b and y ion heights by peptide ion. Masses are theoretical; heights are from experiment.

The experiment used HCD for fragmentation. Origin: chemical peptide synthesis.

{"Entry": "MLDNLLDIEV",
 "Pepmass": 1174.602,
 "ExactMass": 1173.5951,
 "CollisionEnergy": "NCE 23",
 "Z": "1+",
 "peak_list": [[587.286,33,"b5+"],[700.370,34,"b6+"],[815.397,87,"b7+"],[928.481,100,"b8+"],[1057.523,57,"b9+"]]}

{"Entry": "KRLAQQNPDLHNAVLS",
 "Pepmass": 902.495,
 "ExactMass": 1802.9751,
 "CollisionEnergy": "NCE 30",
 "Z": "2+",
 "peak_list": [[110.071,6,"immonium H"],[219.134,1,"y2+"],[285.203,2,"b2+"],[318.202,1,"y3+"],[398.287,1,"b3+"],[469.325,1,"b4+"],[503.282,1,"y5+"],[526.286,2,"b9++"],[582.828,2,"b10++"],[597.383,3,"b5+"],[640.341,7,"y6+"],[651.357,23,"b11++"],[708.379,51,"b12++"],[725.442,4,"b6+"],[743.897,100,"b13++"],[753.425,6,"y7+"],[793.432,95,"b14++"],[838.447,1,"y15++"],[839.485,14,"b7+"],[849.974,52,"b15++"],[936.537,1,"b8+"],[965.505,3,"y9+"],[1051.564,22,"b9+"],[1164.648,10,"b10+"],[1301.707,3,"b11+"]]}

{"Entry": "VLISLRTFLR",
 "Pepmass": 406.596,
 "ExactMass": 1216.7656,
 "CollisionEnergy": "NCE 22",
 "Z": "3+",
 "peak_list": [[175.119,1,"y1+"],[213.160,8,"b2+"],[288.203,1,"y2+"],[326.244,1,"b3+"],[341.734,1,"b6++"],[346.714,1,"y5++"],[403.256,1,"y6++"],[435.271,1,"y3+"],[446.772,13,"y7++"],[503.314,100,"y8++"],[536.319,1,"y4+"],[559.856,33,"y9++"]]}